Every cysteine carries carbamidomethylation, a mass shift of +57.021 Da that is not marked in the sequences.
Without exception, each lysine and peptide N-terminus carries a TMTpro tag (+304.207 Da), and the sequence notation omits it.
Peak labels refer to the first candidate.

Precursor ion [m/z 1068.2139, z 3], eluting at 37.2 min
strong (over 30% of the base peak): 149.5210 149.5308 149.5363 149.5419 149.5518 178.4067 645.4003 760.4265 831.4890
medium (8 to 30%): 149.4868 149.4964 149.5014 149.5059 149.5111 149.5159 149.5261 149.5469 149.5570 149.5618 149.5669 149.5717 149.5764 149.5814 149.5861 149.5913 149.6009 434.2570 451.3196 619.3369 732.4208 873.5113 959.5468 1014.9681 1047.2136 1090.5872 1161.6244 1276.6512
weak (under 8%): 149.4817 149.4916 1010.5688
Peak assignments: 760.4265 -> y4, 645.4003 -> y3, 831.4890 -> b5, 732.4208 -> b4, 959.5468 -> b6, 451.3196 -> y1, 619.3369 -> b3, 873.5113 -> y5, 1276.6512 -> b9, 1090.5872 -> b7, 1161.6244 -> b8, 434.2570 -> b1, 1010.5688 -> y6
Top candidate: ENALVQMADGNQAQLAM(ox)SHLN(deam)GHK, 0.99
Elemental formula: C122[13C]14H222N36[15N]4O44S2 | Monoisotopic mass: 3201.6156 Da | Bonds covered: 13 of 23 | Protein match: Polypyrimidine tract-binding protein 1 (PTBP1, P26599) | Location: 401-424 | Precursor neutral mass: 3201.620 Da

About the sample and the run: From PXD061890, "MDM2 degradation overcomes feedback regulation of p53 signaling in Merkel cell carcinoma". The sample derives from Homo sapiens. Proteins were digested with trypsin. Run on Orbitrap Fusion Lumos, fragmented with HCD.